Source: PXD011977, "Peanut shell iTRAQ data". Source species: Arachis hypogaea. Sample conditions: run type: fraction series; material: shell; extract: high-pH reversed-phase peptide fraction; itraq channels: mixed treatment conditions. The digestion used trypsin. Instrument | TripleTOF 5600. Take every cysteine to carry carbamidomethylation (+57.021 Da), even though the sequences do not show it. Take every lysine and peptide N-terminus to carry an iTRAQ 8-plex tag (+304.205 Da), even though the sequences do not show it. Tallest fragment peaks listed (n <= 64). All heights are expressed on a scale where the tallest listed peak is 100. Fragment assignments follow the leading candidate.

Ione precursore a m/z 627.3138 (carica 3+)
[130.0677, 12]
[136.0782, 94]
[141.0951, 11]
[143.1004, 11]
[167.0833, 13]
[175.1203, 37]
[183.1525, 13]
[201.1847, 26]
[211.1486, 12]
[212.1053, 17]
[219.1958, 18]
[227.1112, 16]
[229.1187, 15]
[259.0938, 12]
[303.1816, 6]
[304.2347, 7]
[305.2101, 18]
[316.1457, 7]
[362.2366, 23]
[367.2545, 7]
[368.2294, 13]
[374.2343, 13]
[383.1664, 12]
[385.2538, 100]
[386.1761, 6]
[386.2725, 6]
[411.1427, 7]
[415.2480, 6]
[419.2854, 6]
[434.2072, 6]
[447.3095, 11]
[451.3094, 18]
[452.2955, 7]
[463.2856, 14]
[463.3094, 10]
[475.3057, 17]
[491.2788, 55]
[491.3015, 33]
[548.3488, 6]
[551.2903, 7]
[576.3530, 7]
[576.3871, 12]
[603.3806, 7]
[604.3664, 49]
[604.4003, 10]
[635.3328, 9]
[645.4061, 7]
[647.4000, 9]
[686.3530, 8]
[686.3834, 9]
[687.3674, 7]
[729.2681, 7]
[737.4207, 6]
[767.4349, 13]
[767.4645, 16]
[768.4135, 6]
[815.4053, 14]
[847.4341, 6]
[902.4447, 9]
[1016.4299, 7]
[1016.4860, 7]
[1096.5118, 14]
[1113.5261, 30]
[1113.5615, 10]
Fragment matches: 175.1203: y(1); 385.2538: y(3); 686.3530: y(5); 815.4053: y(6); 902.4447: y(7); 1016.4860: y(8); 1113.5261: y(9); 491.3015: b(1); 604.3664: b(2); 767.4349: b(3); 368.2294: y(3)-NH3; 1096.5118: y(9)-NH3; 576.3871: a(2); 136.0782: imm. Y; 305.2101: intact tag
Candidates, best first:
#1 WLYPNSEWDPLR (99%)
Modified residues: only the fixed ones
Calculated monoisotopic mass: 1878.9571 Da
Bonds covered: 9 of 11
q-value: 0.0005
Protein: Acyl-activating enzyme 6 (Ahy_B05g074353, A0A444YYL4)
Taxon: Arachis hypogaea
Stretches of unproven order: W8-D9, P10-L11